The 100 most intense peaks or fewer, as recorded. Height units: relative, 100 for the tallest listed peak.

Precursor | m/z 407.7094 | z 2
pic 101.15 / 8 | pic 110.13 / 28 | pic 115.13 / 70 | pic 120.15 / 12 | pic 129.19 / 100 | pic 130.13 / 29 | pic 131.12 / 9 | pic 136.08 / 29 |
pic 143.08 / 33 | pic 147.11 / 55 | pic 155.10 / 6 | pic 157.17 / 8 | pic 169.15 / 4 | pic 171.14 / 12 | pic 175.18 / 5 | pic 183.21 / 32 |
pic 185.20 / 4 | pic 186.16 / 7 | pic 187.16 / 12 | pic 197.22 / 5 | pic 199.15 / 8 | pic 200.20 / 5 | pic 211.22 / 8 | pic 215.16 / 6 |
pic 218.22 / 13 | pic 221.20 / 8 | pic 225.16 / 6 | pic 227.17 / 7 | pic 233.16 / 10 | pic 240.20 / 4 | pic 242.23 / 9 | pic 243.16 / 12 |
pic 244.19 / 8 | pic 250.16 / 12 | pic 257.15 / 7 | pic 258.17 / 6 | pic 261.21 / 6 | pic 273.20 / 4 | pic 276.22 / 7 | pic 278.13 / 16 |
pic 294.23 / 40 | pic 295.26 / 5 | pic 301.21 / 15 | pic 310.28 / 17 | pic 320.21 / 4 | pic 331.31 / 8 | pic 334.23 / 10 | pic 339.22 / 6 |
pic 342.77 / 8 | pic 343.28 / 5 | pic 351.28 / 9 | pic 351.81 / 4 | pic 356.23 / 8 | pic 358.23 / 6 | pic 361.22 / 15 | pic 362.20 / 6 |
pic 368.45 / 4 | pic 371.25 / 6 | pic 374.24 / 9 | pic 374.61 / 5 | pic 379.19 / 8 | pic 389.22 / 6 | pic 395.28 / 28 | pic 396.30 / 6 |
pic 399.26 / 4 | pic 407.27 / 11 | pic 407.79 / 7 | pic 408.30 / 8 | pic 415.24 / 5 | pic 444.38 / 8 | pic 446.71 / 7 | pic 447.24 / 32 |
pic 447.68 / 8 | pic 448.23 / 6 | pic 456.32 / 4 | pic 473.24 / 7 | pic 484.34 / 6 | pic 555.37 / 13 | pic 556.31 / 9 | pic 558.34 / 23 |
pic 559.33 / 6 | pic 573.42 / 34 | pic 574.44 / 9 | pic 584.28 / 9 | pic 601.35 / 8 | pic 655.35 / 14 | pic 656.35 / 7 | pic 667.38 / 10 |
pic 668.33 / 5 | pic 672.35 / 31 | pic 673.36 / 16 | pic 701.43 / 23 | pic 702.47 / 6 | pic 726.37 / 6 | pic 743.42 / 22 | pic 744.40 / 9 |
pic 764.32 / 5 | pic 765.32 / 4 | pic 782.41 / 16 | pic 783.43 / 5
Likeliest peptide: AANYTFK [high]
Molecular formula: C38H55N9O11
Intensity explained: 41%
Backbone bonds with an ion: 6 of 6
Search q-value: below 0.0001
Protein match: Uncharacterized protein (Nmar_0264, A9A332)
Residues: 104-110
Taxon: Nitrosopumilus maritimus
Order taken from the database: none
Fragment ions: 129.19 y1-H2O, 115.13 a2, 147.11 y1, 294.23 y2, 143.08 b2, 672.35 y5, 136.08 immonium Y, 395.28 y3, 558.34 y4, 743.42 y6, 673.36 y5 isotope, 655.35 y5-NH3, 120.15 immonium F, 744.40 y6 isotope, 257.15 b3, 276.22 y2-H2O, 656.35 y5-NH3 isotope, 396.30 y3 isotope, 726.37 y6-NH3, 559.33 y4 isotope, 240.20 b3-NH3

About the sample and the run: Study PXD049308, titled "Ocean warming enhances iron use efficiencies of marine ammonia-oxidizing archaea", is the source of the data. organism=Nitrosopumilus maritimus SCM1. The enzyme used for digestion was trypsin. Data were collected on Orbitrap Fusion. Fragment masses are of low resolution, good to about 0.5 m/z.